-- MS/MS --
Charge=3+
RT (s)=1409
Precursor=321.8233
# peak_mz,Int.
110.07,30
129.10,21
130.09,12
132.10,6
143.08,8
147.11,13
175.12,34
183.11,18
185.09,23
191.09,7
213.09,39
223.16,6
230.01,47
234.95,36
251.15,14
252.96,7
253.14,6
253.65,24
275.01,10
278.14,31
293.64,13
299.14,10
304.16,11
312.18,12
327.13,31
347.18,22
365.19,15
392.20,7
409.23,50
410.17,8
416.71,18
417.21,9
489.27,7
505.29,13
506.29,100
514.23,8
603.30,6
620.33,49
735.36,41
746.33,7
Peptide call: MPDNPPHR (99%)
Monoisotopic mass: 962.4392 Da; Error: +9.2 ppm; Matched intensity: 60%; Bonds covered: 7 of 7; Protein: Neuferricin (CYB5D2, Q8WUJ1); Measured neutral mass: 962.448 Da; Residues whose order the peaks leave open: none
Marked peaks: immonium H (110.07) | y1 (175.12) | internal PD-CO (185.09) | internal PD (213.09) | y4^2 (253.65) | y7^3 (278.14) | y2 (312.18) | internal PDN (327.13) | y3 (409.23) | y7^2 (416.71) | y4-NH3 (489.27) | y4 (506.29) | y5-NH3 (603.30) | y5 (620.33) | y6 (735.36)

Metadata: Species of origin: Homo sapiens. The peptide ions were fragmented by HCD.